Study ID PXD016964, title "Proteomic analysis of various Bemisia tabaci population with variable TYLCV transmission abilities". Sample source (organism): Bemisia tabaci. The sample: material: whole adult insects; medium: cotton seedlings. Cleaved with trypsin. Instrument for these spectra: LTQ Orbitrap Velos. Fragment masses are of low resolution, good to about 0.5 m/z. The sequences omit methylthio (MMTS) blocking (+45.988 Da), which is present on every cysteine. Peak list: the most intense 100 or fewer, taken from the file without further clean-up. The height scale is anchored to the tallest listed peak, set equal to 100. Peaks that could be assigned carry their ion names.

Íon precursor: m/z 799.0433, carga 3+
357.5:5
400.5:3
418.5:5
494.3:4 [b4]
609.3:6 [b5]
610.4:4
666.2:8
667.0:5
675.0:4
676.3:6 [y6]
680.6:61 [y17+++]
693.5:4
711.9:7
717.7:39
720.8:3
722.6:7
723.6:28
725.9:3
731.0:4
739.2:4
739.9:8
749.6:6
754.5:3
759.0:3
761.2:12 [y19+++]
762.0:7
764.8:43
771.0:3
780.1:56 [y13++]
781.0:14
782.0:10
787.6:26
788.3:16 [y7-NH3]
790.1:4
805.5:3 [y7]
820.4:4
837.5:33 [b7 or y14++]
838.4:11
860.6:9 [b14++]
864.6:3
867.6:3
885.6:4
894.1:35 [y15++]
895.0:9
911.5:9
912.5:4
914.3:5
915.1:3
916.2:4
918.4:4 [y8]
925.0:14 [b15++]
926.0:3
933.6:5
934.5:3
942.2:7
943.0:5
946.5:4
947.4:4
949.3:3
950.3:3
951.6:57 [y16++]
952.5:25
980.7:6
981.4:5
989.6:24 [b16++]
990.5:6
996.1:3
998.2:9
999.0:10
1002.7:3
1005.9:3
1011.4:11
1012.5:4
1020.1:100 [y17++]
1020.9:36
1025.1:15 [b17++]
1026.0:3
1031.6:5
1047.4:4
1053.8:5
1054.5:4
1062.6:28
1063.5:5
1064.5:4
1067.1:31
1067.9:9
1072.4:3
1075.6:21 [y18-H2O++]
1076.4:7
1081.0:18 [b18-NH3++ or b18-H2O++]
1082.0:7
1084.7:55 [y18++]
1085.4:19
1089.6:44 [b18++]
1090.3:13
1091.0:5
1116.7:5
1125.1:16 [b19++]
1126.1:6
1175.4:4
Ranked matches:
#1 NLEHDLDNIREQIEEEAEAK 0.90
Modified residues: none | Formula: C99H159N29O40 | Precursor mass error: -9.1 ppm | Explained intensity: 49% | Bonds covered: 14 of 19 | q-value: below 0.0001 | From protein: Myosin heavy chain, muscle (BEMITA_LOCUS1370, A0A9P0A0Z4) | Organism: Bemisia tabaci | Precursor neutral mass: 2394.108 Da